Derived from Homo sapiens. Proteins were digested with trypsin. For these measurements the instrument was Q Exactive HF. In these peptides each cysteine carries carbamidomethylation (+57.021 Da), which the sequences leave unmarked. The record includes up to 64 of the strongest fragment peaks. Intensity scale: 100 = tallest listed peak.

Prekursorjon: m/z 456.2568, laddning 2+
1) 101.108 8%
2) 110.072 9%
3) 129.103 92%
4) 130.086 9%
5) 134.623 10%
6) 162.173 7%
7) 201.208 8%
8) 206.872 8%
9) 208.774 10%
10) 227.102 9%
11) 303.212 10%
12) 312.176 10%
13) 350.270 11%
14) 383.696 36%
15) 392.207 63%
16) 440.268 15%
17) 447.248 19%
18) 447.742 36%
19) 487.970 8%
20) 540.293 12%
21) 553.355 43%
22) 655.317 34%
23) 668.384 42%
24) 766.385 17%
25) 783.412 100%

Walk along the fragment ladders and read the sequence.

Precursor m/z = 456.2568, charge = 2+, neutral mass = 910.499 Da.

Beginning at water plus a proton (19.018), read the y ions from the C-terminus:
y2 303.212: +284.194 = a gap that fits K + R (order open)
y3 440.268: +137.056 = H
y4 553.355: +113.087 = L/I
y5 668.384: +115.029 = D
y6 783.412: +115.028 = D
What remains between the final y ion and the whole peptide (MH+)? 128.09 = K

What the steps support is KDDLH{284.194}; they leave the rest open. Read L as L or I.

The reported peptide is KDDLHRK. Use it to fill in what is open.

RK weighs 284.196, for the gap of 284.194.
The peptide's calculated mass is 910.498 Da.

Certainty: secure
Annotation:
101.108 → a1
110.072 → imm. H
129.103 → y1-H2O
130.086 → y1-NH3
227.102 → b2-NH3
303.212 → y2
383.696 → y6-NH3^2+
392.207 → y6^2+
440.268 → y3
447.248 → precursor-H2O^2+
447.742 → precursor-NH3^2+
553.355 → y4
668.384 → y5
766.385 → y6-NH3
783.412 → y6